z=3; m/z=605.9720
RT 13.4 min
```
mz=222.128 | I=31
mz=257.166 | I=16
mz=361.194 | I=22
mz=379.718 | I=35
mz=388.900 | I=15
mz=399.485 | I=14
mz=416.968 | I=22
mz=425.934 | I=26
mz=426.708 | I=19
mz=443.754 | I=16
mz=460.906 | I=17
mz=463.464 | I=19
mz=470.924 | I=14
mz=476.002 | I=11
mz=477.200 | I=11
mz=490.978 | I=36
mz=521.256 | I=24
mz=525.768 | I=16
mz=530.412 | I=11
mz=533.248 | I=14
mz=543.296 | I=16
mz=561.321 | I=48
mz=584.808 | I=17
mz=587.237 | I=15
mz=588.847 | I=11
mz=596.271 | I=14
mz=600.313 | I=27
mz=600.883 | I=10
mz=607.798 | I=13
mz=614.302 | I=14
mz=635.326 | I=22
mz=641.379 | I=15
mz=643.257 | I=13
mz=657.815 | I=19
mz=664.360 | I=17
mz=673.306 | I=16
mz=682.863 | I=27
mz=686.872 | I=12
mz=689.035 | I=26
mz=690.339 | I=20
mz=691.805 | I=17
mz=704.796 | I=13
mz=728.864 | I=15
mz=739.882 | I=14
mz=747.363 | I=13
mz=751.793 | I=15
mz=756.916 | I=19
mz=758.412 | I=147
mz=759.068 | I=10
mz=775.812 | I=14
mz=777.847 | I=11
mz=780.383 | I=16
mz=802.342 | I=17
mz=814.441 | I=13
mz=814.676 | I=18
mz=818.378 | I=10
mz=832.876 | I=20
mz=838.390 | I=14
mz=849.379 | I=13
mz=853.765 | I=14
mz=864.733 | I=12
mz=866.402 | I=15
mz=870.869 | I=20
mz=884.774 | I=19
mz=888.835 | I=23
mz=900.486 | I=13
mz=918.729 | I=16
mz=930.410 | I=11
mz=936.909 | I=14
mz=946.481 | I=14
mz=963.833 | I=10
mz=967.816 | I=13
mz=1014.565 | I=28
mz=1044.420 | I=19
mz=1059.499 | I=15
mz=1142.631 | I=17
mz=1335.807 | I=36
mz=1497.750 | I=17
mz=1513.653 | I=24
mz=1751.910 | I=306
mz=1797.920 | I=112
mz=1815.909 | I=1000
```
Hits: {"(ac)-M(ox)NNQKQQKPTLSGQR": "highly likely"}
Mods: acetylation on the N-terminus and oxidation on M1
Calculated monoisotopic mass: 1814.9057 Da
Error: -6.4 ppm
Matched intensity: 45%
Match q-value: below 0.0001
Protein's organism: Homo sapiens
Observed mass: 1814.894 Da
Peak annotations: 1815.909 = parent; 758.412 = y7; 379.718 = y7^2+; 1014.565 = y9; 756.916 = y13^2+; 802.342 = b6; 1142.631 = y10; 543.296 = y5-17; 443.754 = y8^2+; 728.864 = b12^2+; 930.410 = b7

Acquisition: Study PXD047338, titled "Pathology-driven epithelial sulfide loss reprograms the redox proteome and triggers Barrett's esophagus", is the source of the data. The sample under study is from Homo sapiens. Sample conditions: material: esophageal biopsy. The peptides come from proteins digested with trypsin. Source instrument: timsTOF Pro 2.